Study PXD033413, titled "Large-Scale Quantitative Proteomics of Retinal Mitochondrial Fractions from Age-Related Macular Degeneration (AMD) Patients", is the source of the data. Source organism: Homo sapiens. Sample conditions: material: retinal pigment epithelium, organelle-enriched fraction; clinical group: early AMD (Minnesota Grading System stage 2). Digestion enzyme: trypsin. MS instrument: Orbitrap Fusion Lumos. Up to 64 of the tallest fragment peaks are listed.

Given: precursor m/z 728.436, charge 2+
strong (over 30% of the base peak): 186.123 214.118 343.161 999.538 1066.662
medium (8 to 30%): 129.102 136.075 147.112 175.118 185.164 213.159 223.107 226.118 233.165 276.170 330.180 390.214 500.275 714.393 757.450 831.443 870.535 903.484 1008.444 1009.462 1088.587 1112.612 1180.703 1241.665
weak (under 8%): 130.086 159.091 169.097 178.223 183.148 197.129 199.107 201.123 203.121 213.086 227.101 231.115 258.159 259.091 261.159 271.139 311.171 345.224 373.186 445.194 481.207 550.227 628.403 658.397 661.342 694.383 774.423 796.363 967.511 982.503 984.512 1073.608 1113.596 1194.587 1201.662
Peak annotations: 175.118: y1, 258.159: b2-H2O, 276.170: b2, 345.224: y3, 373.186: b3-NH3, 390.214: b3, 658.397: y6, 757.450: y7, 870.535: y8, 1066.662: y10, 1180.703: y11
Matches:
* FKNPVLVVVDLGR	99%
Mods: none; Molecular formula: C68H114N18O17; Calculated mass: 1454.8609 Da; Matched intensity: 19%; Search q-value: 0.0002; Species: Homo sapiens; Order taken from the database: F1-K2, P4-V5, V8-D10, L11-G12